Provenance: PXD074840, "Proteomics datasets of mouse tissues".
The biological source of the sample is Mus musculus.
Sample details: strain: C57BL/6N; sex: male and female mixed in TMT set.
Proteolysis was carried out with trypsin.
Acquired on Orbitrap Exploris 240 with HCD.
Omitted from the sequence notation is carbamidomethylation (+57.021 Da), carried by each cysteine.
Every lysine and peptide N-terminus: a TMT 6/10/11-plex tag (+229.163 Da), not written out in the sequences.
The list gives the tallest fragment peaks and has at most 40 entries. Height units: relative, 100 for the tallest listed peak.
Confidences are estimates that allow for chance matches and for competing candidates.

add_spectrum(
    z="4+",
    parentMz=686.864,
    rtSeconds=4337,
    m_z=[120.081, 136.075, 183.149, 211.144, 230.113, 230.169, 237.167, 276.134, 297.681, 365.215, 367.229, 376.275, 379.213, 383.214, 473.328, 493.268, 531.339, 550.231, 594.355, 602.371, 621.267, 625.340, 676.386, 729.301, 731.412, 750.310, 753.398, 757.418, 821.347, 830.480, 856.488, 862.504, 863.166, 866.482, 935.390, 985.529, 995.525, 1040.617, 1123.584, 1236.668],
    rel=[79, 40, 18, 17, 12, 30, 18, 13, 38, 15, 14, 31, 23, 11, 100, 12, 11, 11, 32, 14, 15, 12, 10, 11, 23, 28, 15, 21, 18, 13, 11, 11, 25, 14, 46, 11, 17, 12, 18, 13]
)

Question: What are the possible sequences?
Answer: HLNYVEFTQFLQELQLEHAR (confidence 0.99)

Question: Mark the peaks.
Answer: 383.214 y3, 625.340 y5, 753.398 y6, 866.482 y7, 995.525 y8, 1123.584 y9, 1236.668 y10, 367.229 b1, 594.355 b3, 297.681 b3 2+, 757.418 b4, 379.213 b4 2+, 856.488 b5, 985.529 b6, 493.268 b6 2+, 230.113 int TQ, 276.134 int QF, 120.081 F immonium, 136.075 Y immonium, 230.169 cleaved tag

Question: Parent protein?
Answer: Electrogenic aspartate/glutamate antiporter SLC25A12, mitochondrial (Slc25a12, Q8BH59), residues 144 to 163.

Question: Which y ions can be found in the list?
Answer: y3, y5, y6, y7, y8, y9 and y10.

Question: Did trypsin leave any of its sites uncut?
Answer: No missed cleavages.